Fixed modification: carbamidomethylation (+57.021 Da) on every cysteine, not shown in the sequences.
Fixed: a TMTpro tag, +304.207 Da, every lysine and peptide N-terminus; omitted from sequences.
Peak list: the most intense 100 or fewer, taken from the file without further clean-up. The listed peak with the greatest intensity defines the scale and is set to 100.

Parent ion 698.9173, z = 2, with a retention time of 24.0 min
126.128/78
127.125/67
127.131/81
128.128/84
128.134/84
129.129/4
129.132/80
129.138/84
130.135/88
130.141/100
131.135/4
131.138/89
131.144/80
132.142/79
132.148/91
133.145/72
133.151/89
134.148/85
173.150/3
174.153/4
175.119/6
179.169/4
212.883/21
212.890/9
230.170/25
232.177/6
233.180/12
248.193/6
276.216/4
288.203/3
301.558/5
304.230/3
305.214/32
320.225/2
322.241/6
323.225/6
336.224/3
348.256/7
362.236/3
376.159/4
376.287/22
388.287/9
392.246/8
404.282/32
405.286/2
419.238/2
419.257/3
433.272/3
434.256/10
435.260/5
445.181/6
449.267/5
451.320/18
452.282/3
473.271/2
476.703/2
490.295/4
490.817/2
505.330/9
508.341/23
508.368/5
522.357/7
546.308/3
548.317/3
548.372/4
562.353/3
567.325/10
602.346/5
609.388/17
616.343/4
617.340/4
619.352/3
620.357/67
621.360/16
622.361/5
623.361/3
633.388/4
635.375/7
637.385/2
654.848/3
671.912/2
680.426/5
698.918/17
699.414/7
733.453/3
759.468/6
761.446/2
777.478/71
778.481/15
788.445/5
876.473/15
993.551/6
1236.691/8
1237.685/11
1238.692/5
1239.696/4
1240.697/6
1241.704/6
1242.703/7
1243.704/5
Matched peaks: 451.32 -> y1 +K, 508.34 -> y2 +G, 609.39 -> y3 +T, 680.43 -> y4 +A, 777.48 -> y5 +P, 993.55 -> y7 +TD, 404.28 -> b1 +V, 505.33 -> b2 +T, 620.36 -> b3 +D, 788.45 -> b5 +PA, 759.47 -> y5-H2O, 602.35 -> b3-H2O, 376.29 -> a1, 698.92 -> precursor^2+, 305.21 -> tag ion, 126.13 -> reporter ion, 127.13 -> reporter ion, 127.13 -> reporter ion, 128.13 -> reporter ion, 128.13 -> reporter ion, 129.13 -> reporter ion, 129.13 -> reporter ion, 129.14 -> reporter ion, 130.14 -> reporter ion, 130.14 -> reporter ion, 131.14 -> reporter ion, 131.14 -> reporter ion, 131.14 -> reporter ion, 132.14 -> reporter ion, 132.15 -> reporter ion, 133.15 -> reporter ion, 133.15 -> reporter ion, 134.15 -> reporter ion, 405.29 -> b1 13C, 621.36 -> b3 13C, 622.36 -> b3 13C2, 623.36 -> b3 13C3, 699.41 -> precursor^2+ 13C, 778.48 -> y5 13C
Hits:
* VTDPATGK [secure, 99%]
Modifications: only the fixed ones | Calculated mass: 1395.8219 Da | Share of listed intensity explained: 83% | Cleavages seen: 7 of 7 | Taxon: Rattus norvegicus | Observed mass: 1395.820 Da

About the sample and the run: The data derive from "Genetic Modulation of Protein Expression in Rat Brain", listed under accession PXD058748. Taxonomy: Rattus norvegicus. Sample conditions: material: whole brain. Protein cleavage by trypsin. Measured on Orbitrap Fusion (HCD).